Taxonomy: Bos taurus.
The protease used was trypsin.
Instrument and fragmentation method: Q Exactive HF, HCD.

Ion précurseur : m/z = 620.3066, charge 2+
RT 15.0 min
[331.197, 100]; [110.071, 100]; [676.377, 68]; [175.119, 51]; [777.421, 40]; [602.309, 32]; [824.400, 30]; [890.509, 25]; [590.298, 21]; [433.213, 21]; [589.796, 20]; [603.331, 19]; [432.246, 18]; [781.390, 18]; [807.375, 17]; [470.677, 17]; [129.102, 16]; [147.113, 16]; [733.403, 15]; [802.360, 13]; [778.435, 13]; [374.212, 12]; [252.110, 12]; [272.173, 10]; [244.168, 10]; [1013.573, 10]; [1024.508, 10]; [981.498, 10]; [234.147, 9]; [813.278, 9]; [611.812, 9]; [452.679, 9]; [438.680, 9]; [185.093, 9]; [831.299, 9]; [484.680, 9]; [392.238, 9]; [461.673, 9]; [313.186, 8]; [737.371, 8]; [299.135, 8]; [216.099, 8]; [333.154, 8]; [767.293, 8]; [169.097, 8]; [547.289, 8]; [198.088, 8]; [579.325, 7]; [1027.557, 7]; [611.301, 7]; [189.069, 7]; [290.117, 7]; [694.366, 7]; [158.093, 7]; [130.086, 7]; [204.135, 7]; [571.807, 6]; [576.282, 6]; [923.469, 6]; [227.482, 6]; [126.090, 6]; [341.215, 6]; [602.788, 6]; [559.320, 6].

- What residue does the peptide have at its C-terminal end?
  Arginine [R].

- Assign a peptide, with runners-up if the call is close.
  1. QSTVSFR[Deamidated]SGGGR | high

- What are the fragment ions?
  158.093	y1-NH3
175.119	y1
198.088	b2-H2O
216.099	b2
299.135	b3-H2O
433.213	y5
590.298	y6
611.301	precursor-H2O(2+)
737.371	y7
807.375	y8-NH3
824.400	y8
923.469	y9
1024.508	y10

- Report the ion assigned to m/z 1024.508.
  m/z 1024.508: y10, the last 10 residues (TVSFRSGGGR), charge 1+.